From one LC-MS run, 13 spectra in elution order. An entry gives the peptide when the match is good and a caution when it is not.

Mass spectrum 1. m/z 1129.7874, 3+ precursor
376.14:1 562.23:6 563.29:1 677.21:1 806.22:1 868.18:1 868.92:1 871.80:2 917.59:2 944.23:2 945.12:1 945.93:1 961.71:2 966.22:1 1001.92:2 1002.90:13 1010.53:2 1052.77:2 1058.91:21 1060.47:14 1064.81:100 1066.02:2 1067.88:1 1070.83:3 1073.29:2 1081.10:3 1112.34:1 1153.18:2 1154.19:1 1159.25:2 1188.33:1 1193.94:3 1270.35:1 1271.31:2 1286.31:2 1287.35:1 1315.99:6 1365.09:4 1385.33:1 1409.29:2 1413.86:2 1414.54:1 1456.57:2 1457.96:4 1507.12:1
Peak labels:
y3 +GEK[+229.1629]	562.23
y15^2+	1058.91
b14^2+	871.80
b16^2+ +FD	1002.90
b22^2+	1413.86
y24-H3PO4^3+	1001.92
b24-H3PO4^2+	1457.96
y3 isotope	563.29
ID: [+229.1629]-GAQEAEENPDADREFDDES[+79.9663]S[+79.9663]EDGEK[+229.1629] [99%]

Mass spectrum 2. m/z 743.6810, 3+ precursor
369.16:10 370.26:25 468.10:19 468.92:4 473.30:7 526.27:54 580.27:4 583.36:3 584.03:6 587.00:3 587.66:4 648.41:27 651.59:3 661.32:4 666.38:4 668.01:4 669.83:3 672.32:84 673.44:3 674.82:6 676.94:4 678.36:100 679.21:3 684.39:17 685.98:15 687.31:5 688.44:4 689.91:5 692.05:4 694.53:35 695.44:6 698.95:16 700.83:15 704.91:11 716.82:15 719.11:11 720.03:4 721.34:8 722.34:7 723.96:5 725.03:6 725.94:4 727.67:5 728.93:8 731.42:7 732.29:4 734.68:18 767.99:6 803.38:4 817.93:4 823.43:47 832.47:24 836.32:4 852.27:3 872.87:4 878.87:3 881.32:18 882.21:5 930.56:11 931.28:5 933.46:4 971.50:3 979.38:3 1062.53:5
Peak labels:
y3 +PPR	369.16
y6 +PEV	694.53
y7^2+ +K[+229.1629]	526.27
y9^2+ +ED	648.41
b2-H3PO4	370.26
b5-H3PO4	721.34
b6-H3PO4	836.32
b9-H3PO4^2+	719.11
b10-H3PO4^2+	767.99
b13-H3PO4^2+	930.56
b2 or y4	468.10
b11-H3PO4^2+ or y13-H3PO4^2+	832.47
b11^2+ or y13^2+	881.32
y6 isotope	695.44
ID: [+229.1629]-AS[+79.9663]PS[+79.9663]SDEDK[+229.1629]PEVPPR [40%]; else [+229.1629]-ASPS[+79.9663]S[+79.9663]DEDK[+229.1629]PEVPPR [30%]; else [+229.1629]-AS[+79.9663]PSS[+79.9663]DEDK[+229.1629]PEVPPR [25%]
The fragments leave the site open.

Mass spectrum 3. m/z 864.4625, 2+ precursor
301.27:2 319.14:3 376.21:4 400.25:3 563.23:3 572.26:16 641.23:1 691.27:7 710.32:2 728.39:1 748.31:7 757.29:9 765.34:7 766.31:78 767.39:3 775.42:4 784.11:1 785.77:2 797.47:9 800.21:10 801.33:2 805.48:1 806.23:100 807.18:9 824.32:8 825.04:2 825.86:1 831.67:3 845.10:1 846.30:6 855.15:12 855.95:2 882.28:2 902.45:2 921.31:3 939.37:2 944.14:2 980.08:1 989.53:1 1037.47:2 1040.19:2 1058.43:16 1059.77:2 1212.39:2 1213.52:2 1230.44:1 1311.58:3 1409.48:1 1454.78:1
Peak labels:
y1 +K[+229.1629]	376.21
y3 +PV	572.26
b2 +[+229.1629]-AV	400.25
b3 +Y	563.23
b4 +Q	691.27
b5 +G	748.31
b7 +PG	902.45
y4-H3PO4	641.23
y5-H3PO4	728.39
y7-H3PO4	882.28
y8-H3PO4	939.37
y10-NH3	1311.58
b9-H3PO4	1058.43
prec-H2O^2+	855.15
ID: [+229.1629]-AVYQGPGSS[+79.9663]PVK[+229.1629] [98%]

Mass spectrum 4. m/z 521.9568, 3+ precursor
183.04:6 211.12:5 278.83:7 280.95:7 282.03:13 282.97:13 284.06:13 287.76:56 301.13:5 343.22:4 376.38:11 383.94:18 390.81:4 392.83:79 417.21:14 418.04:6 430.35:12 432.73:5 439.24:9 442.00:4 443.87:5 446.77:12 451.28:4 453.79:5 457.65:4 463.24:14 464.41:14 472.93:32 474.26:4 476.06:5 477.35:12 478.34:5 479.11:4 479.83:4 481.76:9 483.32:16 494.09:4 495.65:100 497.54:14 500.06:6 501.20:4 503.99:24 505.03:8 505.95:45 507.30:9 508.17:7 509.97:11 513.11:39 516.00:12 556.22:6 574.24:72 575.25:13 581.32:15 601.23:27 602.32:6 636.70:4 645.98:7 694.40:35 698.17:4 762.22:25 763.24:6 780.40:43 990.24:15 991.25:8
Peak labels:
y1 +K[+229.1629]	376.38
y2 +T	477.35
y3 +P	574.24
y3^2+	287.76
y5^2+ +PL	392.83
b6	780.40
b7^2+ +P	439.24
b8 +L	990.24
b8^2+	495.65
y3-H2O	556.22
b5-H3PO4	581.32
b6-H2O	762.22
b7-H2O^2+	430.35
b8-H3PO4^2+	446.77
prec-H2O^3+	516.00
y2 isotope	478.34
b6-H2O isotope	763.24
b8 isotope	991.25
ID: [+229.1629]-GAGS[+79.9663]PTPLPTK[+229.1629] [90%]

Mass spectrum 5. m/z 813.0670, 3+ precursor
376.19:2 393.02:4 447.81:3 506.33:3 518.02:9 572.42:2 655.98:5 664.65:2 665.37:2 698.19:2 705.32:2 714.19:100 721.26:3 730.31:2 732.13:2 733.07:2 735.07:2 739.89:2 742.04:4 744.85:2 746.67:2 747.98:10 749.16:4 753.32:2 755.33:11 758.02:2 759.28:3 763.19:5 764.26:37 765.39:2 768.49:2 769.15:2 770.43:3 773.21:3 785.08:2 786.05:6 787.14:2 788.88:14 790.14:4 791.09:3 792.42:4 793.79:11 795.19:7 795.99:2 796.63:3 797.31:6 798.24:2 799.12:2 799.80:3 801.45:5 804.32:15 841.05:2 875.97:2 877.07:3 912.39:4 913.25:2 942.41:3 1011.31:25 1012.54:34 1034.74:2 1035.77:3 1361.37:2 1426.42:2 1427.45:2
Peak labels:
y1 +K[+229.1629]	376.19
y3 +PV	572.42
y7	1034.74
y7^2+	518.02
y10^2+ +PNT[+79.9663]	714.19
y16^2+	1012.54
b7	912.39
b8 +V	1011.31
y11-NH3^2+	755.33
b12-H2O^2+	742.04
b14-H3PO4^2+ or y13-H3PO4^2+	793.79
b7 isotope	913.25
ID: [+229.1629]-SPPDQSAVPNT[+79.9663]PPST[+79.9663]PVK[+229.1629] [90%]; else [+229.1629]-SPPDQSAVPNT[+79.9663]PPS[+79.9663]TPVK[+229.1629] [5%]
The fragments leave the site open.

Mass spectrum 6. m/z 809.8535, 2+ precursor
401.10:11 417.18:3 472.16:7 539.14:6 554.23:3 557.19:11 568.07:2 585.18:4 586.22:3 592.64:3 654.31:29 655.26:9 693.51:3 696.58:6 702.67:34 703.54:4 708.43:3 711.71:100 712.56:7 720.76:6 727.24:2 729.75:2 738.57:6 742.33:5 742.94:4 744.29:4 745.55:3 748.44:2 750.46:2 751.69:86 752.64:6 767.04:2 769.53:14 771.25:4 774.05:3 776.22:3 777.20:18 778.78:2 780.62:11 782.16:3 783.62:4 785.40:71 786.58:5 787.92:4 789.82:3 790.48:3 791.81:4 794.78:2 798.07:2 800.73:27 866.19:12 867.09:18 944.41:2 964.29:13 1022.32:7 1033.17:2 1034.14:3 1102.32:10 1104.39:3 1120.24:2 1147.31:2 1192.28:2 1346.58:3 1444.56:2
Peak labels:
y3 +PER	401.10
y4 +S[+79.9663]	568.07
y7 +PDS	867.09
y8 +S[+79.9663]	1034.14
b2 +[+229.1629]-LE	472.16
b3 +I	585.18
b6 +S[+79.9663]PD	964.29
b10	1444.56
b4-H3PO4	654.31
b6-H3PO4	866.19
b8-H3PO4	1120.24
b10-H3PO4	1346.58
y5-H3PO4 or a3	557.19
prec-H2O^2+	800.73
ID: [+229.1629]-LEIS[+79.9663]PDSS[+79.9663]PER [90%]; else [+229.1629]-LEIS[+79.9663]PDS[+79.9663]SPER [10%]
The fragments leave the site open.

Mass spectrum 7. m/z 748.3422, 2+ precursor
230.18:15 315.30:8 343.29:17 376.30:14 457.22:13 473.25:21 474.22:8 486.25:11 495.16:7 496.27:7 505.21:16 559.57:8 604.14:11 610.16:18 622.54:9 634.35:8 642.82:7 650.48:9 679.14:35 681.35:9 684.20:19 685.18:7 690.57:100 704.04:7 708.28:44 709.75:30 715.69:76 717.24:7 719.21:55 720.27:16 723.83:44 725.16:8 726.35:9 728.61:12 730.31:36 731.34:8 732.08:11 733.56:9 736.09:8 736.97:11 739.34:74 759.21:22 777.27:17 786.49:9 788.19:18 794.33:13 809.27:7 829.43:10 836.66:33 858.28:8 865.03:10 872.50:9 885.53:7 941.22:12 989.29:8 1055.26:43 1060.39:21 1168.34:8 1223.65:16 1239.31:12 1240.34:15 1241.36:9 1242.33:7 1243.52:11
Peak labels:
y5	610.16
y6 +S[+79.9663]	777.27
b1 +[+229.1629]-I	343.29
b2 +N	457.22
b3 +F	604.14
b4 +D	719.21
y6-H3PO4	679.14
y6-H2O	759.21
y7-H3PO4	794.33
y8-H3PO4	941.22
y9-H3PO4	1055.26
b5-H3PO4	788.19
b7-H3PO4	989.29
b8-H3PO4	1060.39
b9-H3PO4	1223.65
a1	315.30
a5	858.28
prec-H2O^2+	739.34
b4 isotope	720.27
ID: [+229.1629]-INFDS[+79.9663]NSAYR [95%]; else [+229.1629]-INFDSNS[+79.9663]AYR [5%]
The fragments leave the site open.

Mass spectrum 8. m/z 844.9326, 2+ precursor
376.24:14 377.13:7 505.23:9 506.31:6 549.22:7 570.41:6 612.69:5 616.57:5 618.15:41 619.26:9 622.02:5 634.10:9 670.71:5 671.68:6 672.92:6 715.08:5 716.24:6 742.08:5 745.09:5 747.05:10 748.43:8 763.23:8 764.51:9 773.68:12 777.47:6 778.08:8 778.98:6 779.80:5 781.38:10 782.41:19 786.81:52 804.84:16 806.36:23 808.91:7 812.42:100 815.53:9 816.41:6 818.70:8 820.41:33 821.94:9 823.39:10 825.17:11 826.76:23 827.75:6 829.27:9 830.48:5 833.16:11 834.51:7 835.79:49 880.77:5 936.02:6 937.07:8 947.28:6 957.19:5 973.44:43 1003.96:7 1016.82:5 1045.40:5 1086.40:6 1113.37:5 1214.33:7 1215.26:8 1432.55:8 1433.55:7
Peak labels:
y1 +K[+229.1629]	376.24
y2 +E	505.23
y3 +E	634.10
y4 +E	763.23
y6 +PL	973.44
b3 +[+229.1629]-FTA	549.22
b4 +S[+79.9663]	716.24
y8-H3PO4	1113.37
b4-H3PO4	618.15
b8-H3PO4	1086.40
prec-H2O^2+	835.79
b4-H3PO4 isotope	619.26
ID: [+229.1629]-FTAS[+79.9663]PLEEEK[+229.1629] [98%]

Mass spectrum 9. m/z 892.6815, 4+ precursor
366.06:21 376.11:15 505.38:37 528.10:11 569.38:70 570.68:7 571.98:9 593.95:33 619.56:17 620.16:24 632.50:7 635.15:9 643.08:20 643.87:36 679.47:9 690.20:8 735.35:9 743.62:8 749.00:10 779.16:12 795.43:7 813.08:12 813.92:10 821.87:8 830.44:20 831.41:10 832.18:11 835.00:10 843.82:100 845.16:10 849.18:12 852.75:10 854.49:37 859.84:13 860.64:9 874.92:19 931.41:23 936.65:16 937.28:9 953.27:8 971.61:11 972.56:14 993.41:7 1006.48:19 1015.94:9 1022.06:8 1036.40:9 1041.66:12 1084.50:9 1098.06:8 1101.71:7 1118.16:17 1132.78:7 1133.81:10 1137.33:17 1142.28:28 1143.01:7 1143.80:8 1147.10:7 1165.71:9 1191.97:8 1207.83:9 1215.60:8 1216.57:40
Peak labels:
y1 +K[+229.1629]	376.11
y2 +E	505.38
y8	1137.33
y8^2+	569.38
y11^2+ +EET	749.00
y16^2+	1006.48
y20^2+	1191.97
b6	830.44
b9^2+ +NNQ	593.95
b16^2+	936.65
b18^2+ +AE	1036.40
b20^2+ +EE	1165.71
b21^2+ +T	1216.57
y9-H3PO4^2+	570.68
y17-H3PO4^2+	993.41
y20-H3PO4^2+	1143.01
b6 isotope	831.41
ID: [+229.1629]-VLSSTINNQVAEADEAAEEETPDS[+79.9663]PGVEK[+229.1629] [98%]

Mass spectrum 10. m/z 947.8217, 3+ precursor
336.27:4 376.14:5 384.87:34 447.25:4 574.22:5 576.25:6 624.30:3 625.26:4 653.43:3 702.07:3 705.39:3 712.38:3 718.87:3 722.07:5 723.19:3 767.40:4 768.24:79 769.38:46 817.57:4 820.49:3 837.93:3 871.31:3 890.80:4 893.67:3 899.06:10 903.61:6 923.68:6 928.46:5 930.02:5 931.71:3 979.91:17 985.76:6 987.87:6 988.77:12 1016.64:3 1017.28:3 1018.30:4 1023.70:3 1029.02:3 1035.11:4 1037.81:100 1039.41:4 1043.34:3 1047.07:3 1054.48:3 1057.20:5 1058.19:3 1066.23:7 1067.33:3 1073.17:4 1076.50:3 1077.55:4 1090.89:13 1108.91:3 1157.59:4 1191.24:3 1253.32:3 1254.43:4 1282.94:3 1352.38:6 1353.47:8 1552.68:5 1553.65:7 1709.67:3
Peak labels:
y1 +K[+229.1629]	376.14
y3 +PT	574.22
y4^2+ +P	336.27
y5 +P	768.24
y5^2+	384.87
b4	702.07
b6 +PE	928.46
b7 +E	1057.20
b9 +PV	1253.32
b10 +V	1352.38
b12 +TV	1552.68
b13^2+ +S	820.49
b16^2+ +S[+79.9663]PA	987.87
b17^2+ +V	1037.81
b7-H2O	1039.41
b17-H3PO4^2+	988.77
y5 isotope	769.38
b7 isotope	1058.19
ID: [+229.1629]-MPDEPEEPVVTVSS[+79.9663]PAVPPPTK[+229.1629] [80%]; else [+229.1629]-MPDEPEEPVVTVS[+79.9663]SPAVPPPTK[+229.1629] [5%]
The fragments leave the site open.

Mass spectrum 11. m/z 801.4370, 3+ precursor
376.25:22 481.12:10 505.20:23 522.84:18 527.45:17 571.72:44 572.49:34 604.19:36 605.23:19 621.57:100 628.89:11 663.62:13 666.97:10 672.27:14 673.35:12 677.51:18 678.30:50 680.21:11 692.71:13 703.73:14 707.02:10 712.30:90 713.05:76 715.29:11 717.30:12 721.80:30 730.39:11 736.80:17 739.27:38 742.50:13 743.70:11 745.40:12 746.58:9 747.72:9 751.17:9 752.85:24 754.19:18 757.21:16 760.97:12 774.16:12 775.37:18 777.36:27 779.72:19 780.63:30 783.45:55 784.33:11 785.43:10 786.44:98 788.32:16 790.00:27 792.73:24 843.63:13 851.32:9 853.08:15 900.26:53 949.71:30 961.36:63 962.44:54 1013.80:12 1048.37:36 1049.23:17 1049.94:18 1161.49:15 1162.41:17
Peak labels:
y1 +K[+229.1629]	376.25
y2 +E	505.20
y3 +V	604.19
y4 +L	717.30
y6 +PF	961.36
y7 +S	1048.37
y8 +I	1161.49
b8^2+	571.72
b9^2+ +V	621.57
b10^2+ +I	678.30
b11^2+ +S	721.80
b13^2+ +PF	843.63
b15^2+ +LV	949.71
b16^2+ +E	1013.80
b8-H3PO4^2+	522.84
b10-H3PO4^2+	628.89
b11-H3PO4^2+	672.27
b11-H2O^2+	712.30
b14^2+ or b15-H3PO4^2+	900.26
y7 isotope	1049.23
ID: [+229.1629]-RASSC[+57.0215]S[+79.9663]LAVISPFLVEK[+229.1629] [60%]; else [+229.1629]-RASS[+79.9663]C[+57.0215]SLAVISPFLVEK[+229.1629] [25%]; else [+229.1629]-RAS[+79.9663]SC[+57.0215]SLAVISPFLVEK[+229.1629] [15%]
The fragments leave the site open.

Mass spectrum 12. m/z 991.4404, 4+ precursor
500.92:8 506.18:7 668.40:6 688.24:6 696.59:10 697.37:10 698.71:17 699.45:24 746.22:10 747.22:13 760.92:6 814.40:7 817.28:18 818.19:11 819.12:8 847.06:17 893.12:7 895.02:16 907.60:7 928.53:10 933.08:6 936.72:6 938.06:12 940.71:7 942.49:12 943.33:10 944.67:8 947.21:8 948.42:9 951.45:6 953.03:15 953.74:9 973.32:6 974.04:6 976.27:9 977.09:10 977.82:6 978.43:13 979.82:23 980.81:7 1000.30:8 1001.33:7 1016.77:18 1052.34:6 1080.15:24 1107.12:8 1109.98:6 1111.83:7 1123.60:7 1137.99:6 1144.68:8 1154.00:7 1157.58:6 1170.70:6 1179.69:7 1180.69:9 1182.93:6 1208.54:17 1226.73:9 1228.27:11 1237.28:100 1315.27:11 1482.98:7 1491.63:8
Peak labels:
y4	506.18
y9^2+	500.92
y21^2+	1179.69
y22^2+ +G	1208.54
b4	688.24
b5 +E	817.28
b11	1491.63
b14^2+ +GGS	847.06
y18-H3PO4^2+	974.04
b5 isotope	818.19
ID: [+229.1629]-AEEEEC[+57.0215]ENDGVGGSLLC[+57.0215]SYGT[+79.9663]PPDSPGNLLSFPR [25%]; else [+229.1629]-AEEEEC[+57.0215]ENDGVGGSLLC[+57.0215]SYGTPPDS[+79.9663]PGNLLSFPR [25%]; else [+229.1629]-AEEEEC[+57.0215]ENDGVGGSLLC[+57.0215]S[+79.9663]YGTPPDSPGNLLSFPR [10%]; else [+229.1629]-AEEEEC[+57.0215]ENDGVGGS[+79.9663]LLC[+57.0215]SYGTPPDSPGNLLSFPR [10%]
The fragments leave the site open.

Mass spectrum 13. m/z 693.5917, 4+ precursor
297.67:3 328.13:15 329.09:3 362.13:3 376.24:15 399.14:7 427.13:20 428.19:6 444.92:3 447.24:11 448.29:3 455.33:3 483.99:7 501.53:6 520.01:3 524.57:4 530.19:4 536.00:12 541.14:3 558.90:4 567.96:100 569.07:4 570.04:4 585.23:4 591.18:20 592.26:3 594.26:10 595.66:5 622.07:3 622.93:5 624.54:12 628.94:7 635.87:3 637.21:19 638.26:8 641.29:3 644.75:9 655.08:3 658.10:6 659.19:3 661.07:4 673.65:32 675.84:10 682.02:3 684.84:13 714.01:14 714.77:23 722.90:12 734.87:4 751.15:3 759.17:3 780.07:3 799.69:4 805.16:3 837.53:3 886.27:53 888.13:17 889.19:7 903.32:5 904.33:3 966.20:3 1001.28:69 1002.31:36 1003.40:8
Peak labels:
y1 +K[+229.1629]	376.24
y2 +A	447.24
y3 +M[+15.9949]	594.26
y8^2+	567.96
y9^2+ +L	624.54
y13^2+	837.53
y14^2+ +P	886.27
b4	759.17
b5 +E	888.13
b6 +I	1001.28
b10^2+	714.77
b2-H2O	427.13
y2 isotope	448.29
b5 isotope	889.19
b6 isotope	1002.31
ID: [+229.1629]-QSS[+79.9663]FEIPDDVPLPAGWEM[+15.9949]AK[+229.1629] [50%]; else [+229.1629]-QS[+79.9663]SFEIPDDVPLPAGWEM[+15.9949]AK[+229.1629] [45%]
The fragments leave the site open.

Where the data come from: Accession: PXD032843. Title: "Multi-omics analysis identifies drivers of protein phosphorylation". The sample material stems from Mus musculus. The study asks which genetic factors drive protein phosphorylation across genetically diverse mice. Heart, kidney and liver from one male and one female mouse of each of 58 Collaborative Cross strains were profiled for proteins, phosphopeptides and transcripts. Phosphorylation QTL were mapped and mediation analysis identified kinases and other regulators. Each run is a TMT multiplex of many mice. Urea lysis, reduction/alkylation, Lys-C/trypsin digestion, TMT16plex (heart, kidney) or TMT11plex (liver) labelling with pooled reference channel, Fe-NTA phosphopeptide enrichment; nanoLC on Orbitrap Eclipse/Lumos, SPS-MS3, FAIMS. Recorded for this sample: strain: Collaborative Cross strains (mixed in multiplex); material: liver; treatment: fasted 6 hours; extract: Fe-NTA phosphopeptide enrichment; multiplexed samples: male and female mice of 58 Collaborative Cross strains plus pooled reference. The protein sample was treated with trypsin for digestion. Method used for fragmentation: CID. Low-resolution MS/MS; allow 0.5 m/z on fragment masses.